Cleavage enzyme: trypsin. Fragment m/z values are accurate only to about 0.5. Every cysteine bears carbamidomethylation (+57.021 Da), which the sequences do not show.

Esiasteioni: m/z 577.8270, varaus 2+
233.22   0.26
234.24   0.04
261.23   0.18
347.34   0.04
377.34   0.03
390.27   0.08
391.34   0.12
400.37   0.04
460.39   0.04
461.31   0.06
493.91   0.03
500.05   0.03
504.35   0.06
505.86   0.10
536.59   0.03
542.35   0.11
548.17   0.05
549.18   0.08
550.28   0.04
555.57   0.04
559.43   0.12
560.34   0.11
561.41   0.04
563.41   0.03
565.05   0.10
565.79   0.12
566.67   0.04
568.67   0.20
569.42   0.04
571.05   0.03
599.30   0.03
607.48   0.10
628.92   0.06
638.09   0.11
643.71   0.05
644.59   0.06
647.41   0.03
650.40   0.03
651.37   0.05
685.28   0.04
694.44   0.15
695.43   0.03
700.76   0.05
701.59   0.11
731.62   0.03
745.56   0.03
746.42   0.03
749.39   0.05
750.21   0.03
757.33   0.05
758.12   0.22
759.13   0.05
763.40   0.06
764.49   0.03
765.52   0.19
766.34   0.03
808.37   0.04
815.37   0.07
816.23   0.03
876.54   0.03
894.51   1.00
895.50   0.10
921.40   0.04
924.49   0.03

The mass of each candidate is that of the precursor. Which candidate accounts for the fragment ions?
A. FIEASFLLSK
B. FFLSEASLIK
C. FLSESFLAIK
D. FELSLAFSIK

The answer is FIEASFLLSK, option A.

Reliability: 99%
Peaks accounted for: a2 = 233.22; y2 = 234.24; b2 = 261.23; y3 = 347.34; b3 = 390.27; y4 = 460.39; b4 = 461.31; y5 = 607.48; y6 = 694.44; b6 = 695.43; y7 = 765.52; y7 iso1 = 766.34; y8-H2O = 876.54; y8 = 894.51; y8 iso1 = 895.50